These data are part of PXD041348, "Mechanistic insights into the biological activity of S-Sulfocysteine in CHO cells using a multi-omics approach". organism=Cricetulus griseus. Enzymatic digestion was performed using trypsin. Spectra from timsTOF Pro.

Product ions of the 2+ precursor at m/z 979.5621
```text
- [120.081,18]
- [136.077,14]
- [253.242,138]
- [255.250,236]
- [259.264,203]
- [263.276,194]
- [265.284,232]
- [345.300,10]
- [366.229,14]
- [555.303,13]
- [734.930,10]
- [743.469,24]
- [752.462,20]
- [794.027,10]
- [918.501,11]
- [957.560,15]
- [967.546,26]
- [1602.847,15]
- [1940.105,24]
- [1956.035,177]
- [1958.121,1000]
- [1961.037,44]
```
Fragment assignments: 752.462 is y4, 967.546 is y6 +NT, 743.469 is b4, 1958.121 is precursor, 120.081 is immonium F
Suggested sequence: [TMTpro]-PELVTFNTPFGK[TMTpro] (fairly high)
Calculated mass: 1957.1170 Da; Error: -3.8 ppm; Intensity explained: 44%; Cleavages seen: 3 of 11; Source protein: Pantetheinase (Vnn1, G3I740); Organism: Cricetulus griseus; Observed mass: 1957.110 Da; Cleavage: one end was not made by the enzyme